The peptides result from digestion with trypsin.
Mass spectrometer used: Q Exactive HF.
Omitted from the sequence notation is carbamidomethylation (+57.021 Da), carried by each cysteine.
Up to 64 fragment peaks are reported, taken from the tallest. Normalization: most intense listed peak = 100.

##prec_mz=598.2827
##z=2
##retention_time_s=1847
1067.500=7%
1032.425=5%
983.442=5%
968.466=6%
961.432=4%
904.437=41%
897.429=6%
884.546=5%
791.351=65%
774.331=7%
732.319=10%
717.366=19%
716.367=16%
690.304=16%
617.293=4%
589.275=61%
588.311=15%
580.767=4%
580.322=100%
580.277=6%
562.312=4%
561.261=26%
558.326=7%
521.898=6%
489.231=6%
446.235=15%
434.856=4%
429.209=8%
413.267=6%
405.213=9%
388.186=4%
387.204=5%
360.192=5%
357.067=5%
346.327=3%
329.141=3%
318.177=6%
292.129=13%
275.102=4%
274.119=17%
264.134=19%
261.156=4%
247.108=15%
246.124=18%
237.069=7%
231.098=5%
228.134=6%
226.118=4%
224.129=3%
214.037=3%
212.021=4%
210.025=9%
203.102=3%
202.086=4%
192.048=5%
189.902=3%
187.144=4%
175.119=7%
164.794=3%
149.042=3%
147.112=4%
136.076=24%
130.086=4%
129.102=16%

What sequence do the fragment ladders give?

At charge 2+, a precursor m/z of 598.2827 gives a neutral mass of 1194.551 Da.

In the y series, reading runs from the C-terminus and begins at water plus a proton (19.018):
y1 147.112: +128.094 = K
y2 261.156: +114.044 = N
y3 318.177: +57.021 = G
y4 446.235: +128.058 = Q
y5 561.261: +115.026 = D
y6 690.304: +129.043 = E
y7 791.351: +101.047 = T
y8 904.437: +113.086 = L/I
y9 1067.500: +163.063 = Y
Taking the last y ion from MH+ leaves 128.06 = Q

Reading the b ions from the N-terminus, with a proton (1.007) as the start:
b2 292.129: +291.122 = tentatively Q + Y, order unknown
b3 405.213: +113.084 = L/I

Match: QYITEDQGNK, calculated mass 1194.552 Da. The steps do not tell L from I, so the letters chosen there are not shown by the ladders.

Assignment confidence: 0.99
Fragment ions:
mz,ion
129.102,y1-H2O
130.086,y1-NH3
136.076,immonium Y
147.112,y1
203.102,int TE-CO
231.098,int TE
261.156,y2
264.134,a2
274.119,b2-H2O
275.102,b2-NH3
292.129,b2
318.177,y3
387.204,b3-H2O
388.186,b3-NH3
405.213,b3
429.209,y4-NH3
446.235,y4
489.231,b4-NH3
561.261,y5
589.275,parent-H2O²⁺
617.293,b5-H2O
690.304,y6
732.319,b6-H2O
774.331,y7-NH3
791.351,y7
904.437,y8
1032.425,b9-NH3
1067.500,y9